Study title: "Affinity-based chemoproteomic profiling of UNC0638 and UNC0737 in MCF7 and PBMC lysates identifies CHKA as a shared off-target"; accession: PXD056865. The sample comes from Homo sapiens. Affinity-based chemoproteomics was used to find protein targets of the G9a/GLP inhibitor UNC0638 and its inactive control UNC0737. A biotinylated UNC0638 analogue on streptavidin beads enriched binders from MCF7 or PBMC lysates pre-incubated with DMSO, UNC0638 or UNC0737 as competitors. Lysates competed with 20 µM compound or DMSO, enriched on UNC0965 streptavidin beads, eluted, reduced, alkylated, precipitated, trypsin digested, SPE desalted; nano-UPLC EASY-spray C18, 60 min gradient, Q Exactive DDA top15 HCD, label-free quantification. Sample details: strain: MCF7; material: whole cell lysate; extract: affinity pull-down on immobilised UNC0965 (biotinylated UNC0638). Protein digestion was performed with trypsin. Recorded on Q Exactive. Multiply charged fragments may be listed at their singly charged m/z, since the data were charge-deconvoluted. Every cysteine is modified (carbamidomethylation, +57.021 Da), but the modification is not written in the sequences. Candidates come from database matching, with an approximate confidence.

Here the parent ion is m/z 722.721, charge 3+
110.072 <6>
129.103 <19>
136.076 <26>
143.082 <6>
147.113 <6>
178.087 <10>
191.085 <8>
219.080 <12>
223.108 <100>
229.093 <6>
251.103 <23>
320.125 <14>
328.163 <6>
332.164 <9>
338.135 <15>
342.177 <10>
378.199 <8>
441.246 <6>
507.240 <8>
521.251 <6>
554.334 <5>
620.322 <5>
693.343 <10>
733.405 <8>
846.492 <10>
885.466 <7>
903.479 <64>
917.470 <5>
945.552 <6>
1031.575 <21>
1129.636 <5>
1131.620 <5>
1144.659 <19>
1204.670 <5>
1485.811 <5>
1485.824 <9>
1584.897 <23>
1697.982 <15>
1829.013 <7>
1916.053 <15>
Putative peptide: SYSMIVNNLLKPISVEGSSK
Confidence: 99%
Species: Homo sapiens
Annotated peaks:
147.113	y1
378.199	y4
507.240	y5
693.343	y7
903.479	y9
1031.575	y10
1144.659	y11
1485.824	y14
1584.897	y15
1697.982	y16
1829.013	y17
1916.053	y18
251.103	b2
338.135	b3
129.103	y1-H2O
885.466	y9-H2O
320.125	b3-H2O
223.108	a2
191.085	internal SM-CO
219.080	internal SM
229.093	internal NN
328.163	internal VNN
332.164	internal SMI
342.177	internal NNL
441.246	internal IVNN
136.076	immonium Y